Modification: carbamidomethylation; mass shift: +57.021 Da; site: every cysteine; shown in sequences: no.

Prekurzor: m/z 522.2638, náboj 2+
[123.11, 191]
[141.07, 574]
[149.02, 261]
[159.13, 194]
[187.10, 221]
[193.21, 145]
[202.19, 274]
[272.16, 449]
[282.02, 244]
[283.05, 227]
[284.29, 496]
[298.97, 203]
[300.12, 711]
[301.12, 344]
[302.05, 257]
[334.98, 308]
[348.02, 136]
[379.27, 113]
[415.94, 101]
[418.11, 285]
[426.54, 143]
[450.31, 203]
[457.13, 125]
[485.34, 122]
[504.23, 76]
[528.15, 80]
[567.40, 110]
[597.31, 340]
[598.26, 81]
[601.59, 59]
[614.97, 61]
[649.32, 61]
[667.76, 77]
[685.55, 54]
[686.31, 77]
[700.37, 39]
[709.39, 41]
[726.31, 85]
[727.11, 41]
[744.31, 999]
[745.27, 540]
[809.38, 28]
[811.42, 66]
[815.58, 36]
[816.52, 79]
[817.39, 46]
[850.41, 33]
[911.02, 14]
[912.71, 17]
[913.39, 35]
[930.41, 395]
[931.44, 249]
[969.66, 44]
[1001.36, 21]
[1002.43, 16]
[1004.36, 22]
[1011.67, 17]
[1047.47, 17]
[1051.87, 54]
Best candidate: IWFFDTSK 99%
Mods: none; Monoisotopic mass: 1042.5124 Da; Error: +0.6 ppm; Bonds covered: 5 of 7; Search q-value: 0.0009; Species: Danio rerio; Neutral mass: 1042.513 Da; Order not shown by the fragments: T6-K8
Peak annotations: 334.98: y3 | 450.31: y4 | 597.31: y5 | 298.97: y5²⁺ | 744.31: y6 | 930.41: y7 | 300.12: b2 | 709.39: b5 | 726.31: y6-H2O | 913.39: y7-NH3 | 282.02: b2-H2O | 272.16: a2 | 159.13: imm W | 598.26: y5 13C | 745.27: y6 13C | 931.44: y7 13C

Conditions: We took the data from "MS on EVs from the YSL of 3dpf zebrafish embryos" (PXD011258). organism=Danio rerio. The sample: material: extracellular vesicles. Proteolysis: trypsin. How were the spectra acquired? On LTQ Orbitrap, using HCD. Fragments were measured at unit resolution, so match them within 0.5 m/z.